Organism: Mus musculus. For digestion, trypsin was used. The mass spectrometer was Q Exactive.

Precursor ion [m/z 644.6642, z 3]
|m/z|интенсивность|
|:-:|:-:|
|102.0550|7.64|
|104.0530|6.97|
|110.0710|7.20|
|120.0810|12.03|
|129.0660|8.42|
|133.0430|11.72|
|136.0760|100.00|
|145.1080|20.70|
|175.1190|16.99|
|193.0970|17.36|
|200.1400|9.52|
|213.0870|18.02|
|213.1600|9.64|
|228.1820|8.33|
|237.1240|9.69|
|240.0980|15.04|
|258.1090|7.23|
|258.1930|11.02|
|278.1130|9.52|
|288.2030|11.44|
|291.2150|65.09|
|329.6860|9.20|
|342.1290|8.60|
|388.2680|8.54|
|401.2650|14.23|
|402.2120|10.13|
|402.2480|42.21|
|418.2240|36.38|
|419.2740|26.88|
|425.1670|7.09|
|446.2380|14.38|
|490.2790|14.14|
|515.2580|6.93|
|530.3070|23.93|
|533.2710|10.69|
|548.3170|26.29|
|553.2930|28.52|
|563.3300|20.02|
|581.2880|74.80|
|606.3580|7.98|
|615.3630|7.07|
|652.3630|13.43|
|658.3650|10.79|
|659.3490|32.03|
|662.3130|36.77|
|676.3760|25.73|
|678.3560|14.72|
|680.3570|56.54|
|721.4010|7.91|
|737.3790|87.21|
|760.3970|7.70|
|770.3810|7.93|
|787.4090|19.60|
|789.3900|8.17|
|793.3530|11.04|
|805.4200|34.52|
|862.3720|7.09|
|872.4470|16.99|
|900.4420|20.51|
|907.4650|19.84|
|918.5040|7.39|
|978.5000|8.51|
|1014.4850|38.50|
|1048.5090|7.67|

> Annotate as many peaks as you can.
291.22,y1 +K[+144.1021]
419.27,y2 +Q
548.32,y3 +E
676.38,y4 +Q
805.42,y5 +E
918.50,y6 +I
258.19,b1 +[+144.1021]-L
418.22,b2 +C[+57.0215]
581.29,b3 +Y
680.36,b4 +V
737.38,b5 +G
900.44,b6 +Y
1014.49,b7 +N
401.27,y2-H2O
402.25,y2-NH3
530.31,y3-H2O
658.37,y4-H2O
659.35,y4-NH3
329.69,y4-H2O²⁺
787.41,y5-H2O
553.29,a3
652.36,a4
872.45,a6
240.10,int. EQ-H2O
258.11,int. EQ
278.11,int. YN
102.06,immonium E
133.04,immonium C(cam)
136.08,immonium Y
145.11,whole tag

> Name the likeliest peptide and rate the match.
[+144.1021]-LC[+57.0215]YVGYNIEQEQK[+144.1021] (confidence 0.99)

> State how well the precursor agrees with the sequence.
theoretical_mz=644.6640; error=+0.3 ppm.